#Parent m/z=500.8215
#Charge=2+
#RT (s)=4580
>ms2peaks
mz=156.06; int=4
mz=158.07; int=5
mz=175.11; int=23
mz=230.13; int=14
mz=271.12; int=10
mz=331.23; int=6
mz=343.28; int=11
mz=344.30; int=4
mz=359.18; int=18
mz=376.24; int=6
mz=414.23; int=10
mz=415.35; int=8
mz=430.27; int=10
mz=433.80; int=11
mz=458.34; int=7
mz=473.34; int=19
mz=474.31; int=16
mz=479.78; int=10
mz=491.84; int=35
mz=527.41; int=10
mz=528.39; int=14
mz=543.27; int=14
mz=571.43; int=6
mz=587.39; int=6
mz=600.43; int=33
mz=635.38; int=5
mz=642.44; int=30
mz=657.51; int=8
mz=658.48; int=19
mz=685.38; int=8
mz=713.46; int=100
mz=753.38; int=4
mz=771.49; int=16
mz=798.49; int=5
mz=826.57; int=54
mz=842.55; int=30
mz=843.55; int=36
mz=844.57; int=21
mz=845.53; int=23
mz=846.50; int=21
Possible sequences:
1) [TMT6plex]-EALGLLR, 0.95
PTMs: a TMT 6/10/11-plex tag on the N-terminus | Molecular formula: C42[13C]4H82N11[15N]O12 | Calculated mass: 999.6280 Da | Mass error: +0.5 ppm | Matched intensity: 55% | Bonds covered: 6 of 6 | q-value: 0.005 | Taxon: Homo sapiens | Neutral mass: 999.628 Da | Stretches of unproven order: none
Fragment ions: 713.46 b5; 826.57 b6; 491.84 precursor-H2O(2+); 600.43 b4; 642.44 y6; 175.11 y1; 359.18 b1; 230.13 y4(2+); 543.27 b3; 271.12 y2-NH3; 430.27 b2; 685.38 a5; 458.34 y4; 571.43 y5; 331.23 a1; 798.49 a6; 158.07 y1-NH3

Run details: Source organism: Homo sapiens. Sample conditions: run type: fraction series; strain: Jurkat; material: cells; health: T-cell acute lymphoblastic leukemia cell line; time: 4 hours; tmt channels: vehicle (DMSO) x3, ALV1 1 µM, ALV2 1 µM; fraction: 9. The peptides result from digestion with trypsin. Which instrument and fragmentation? Orbitrap Fusion Lumos and CID. Fragment m/z values are accurate only to about 0.5.